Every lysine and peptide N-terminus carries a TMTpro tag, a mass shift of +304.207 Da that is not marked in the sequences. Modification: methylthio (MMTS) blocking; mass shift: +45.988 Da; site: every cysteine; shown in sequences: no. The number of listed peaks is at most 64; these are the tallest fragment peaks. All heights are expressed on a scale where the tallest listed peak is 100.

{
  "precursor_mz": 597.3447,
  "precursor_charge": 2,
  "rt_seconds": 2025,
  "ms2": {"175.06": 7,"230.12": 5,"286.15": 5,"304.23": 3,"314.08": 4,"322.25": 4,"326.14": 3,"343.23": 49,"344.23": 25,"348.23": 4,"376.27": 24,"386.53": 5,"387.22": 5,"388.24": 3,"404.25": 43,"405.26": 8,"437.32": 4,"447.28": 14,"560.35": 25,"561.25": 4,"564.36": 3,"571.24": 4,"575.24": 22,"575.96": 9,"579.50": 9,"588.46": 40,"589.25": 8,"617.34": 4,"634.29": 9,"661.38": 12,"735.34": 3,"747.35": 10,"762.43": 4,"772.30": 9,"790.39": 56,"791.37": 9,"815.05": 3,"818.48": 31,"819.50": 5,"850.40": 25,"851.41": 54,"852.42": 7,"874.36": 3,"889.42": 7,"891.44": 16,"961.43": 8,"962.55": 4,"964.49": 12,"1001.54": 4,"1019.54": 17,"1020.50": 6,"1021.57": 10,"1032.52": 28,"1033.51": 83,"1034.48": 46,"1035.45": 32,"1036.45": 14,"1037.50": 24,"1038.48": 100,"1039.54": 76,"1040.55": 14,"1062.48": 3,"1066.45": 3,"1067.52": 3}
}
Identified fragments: 175.06 y1 +R; 404.25 y3 +TQ; 634.29 y5 +TE; 747.35 y6 +I; 818.48 y7 +A; 376.27 b1 +A; 447.28 b2 +A; 560.35 b3 +I; 661.38 b4 +T; 790.39 b5 +E; 891.44 b6 +T; 1019.54 b7 +Q; 286.15 y2-NH3; 387.22 y3-NH3; 617.34 y5-NH3; 1001.54 b7-H2O; 348.23 a1; 762.43 a5; 588.46 prec-H2O 2+; 405.26 y3 isotope; 561.25 b3 isotope; 791.37 b5 isotope; 819.50 y7 isotope; 1020.50 b7 isotope
ID: AAITETQR
Confidence in the match: 99%
Mass error: +1.0 ppm; Share of listed intensity explained: 33%; Bonds covered: 7 of 7; From protein: EH domain-binding protein 1 (EHBP1, Q8NDI1); Protein positions: 1048-1055; Species: Homo sapiens; Residues whose order the peaks leave open: none

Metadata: Taxonomy: Homo sapiens. Streptavidin pull-down of biotinylated proteins, on-bead LysC/trypsin digestion, TMTpro 16-plex labelling, high-pH reversed-phase fractionation into 5 fractions; nanoLC C18 on Orbitrap Fusion Lumos, SPS-MS3 reporter quantitation. Conditions of this sample: strain: neuroblastoma cell line expressing inducible ALK-BirA*; material: cells; extract: streptavidin pull-down of biotinylated proteins. The digesting enzyme was trypsin. The instrument was Orbitrap Fusion Lumos, and the fragmentation method was CID. MS2 resolution: low (0.5 m/z tolerance).